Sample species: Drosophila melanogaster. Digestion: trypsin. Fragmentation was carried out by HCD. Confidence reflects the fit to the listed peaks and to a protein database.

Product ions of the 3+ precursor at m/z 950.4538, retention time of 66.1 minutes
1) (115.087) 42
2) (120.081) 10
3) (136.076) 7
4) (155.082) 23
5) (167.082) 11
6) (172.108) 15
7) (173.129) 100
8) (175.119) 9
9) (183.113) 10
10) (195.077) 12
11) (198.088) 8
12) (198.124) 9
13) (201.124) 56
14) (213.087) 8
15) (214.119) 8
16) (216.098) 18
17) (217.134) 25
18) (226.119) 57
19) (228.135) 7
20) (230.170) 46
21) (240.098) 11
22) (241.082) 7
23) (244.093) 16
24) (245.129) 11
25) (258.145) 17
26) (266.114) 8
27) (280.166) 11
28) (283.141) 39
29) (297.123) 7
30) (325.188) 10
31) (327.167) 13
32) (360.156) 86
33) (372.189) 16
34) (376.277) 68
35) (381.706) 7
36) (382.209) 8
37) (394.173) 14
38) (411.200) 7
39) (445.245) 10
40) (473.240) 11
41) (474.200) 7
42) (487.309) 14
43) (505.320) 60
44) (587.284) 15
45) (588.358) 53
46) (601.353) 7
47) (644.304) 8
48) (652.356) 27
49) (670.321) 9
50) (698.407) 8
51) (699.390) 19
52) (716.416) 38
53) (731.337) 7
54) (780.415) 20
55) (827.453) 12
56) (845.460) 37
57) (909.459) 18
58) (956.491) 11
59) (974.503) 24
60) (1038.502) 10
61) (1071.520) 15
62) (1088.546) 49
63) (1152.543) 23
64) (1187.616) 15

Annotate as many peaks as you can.
  376.277 y1
  505.320 y2
  652.356 y3
  780.415 y4
  909.459 y5
  1038.502 y6
  1152.543 y7
  201.124 b2
  258.145 b3
  372.189 b4
  731.337 b7
  487.309 y2-H2O
  588.358 y3-CH4SO
  716.416 y4-CH4SO
  381.706 y4-H2O++
  845.460 y5-CH4SO
  974.503 y6-CH4SO
  1088.546 y7-CH4SO
  1187.616 y8-CH4SO
  183.113 b2-H2O
  173.129 a2
  283.141 internal QGP
  325.188 internal PQV
  360.156 internal PFD
  382.209 internal GPQV
  411.200 internal QGPQ
  473.240 internal PFDL
  474.200 internal NPFD
  587.284 internal PFDLN
  120.081 Imm-F
  230.170 intact tag

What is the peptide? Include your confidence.
1. TVGNPFDLNTEQGPQVNEEQM[Oxidation]EK[TMT6plex] - 0.99

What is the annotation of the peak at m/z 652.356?
Ion y3 is the peak at m/z 652.356: the last 3 residues (MEK), charge 1+.

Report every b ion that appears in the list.
b2, b3, b4 and b7.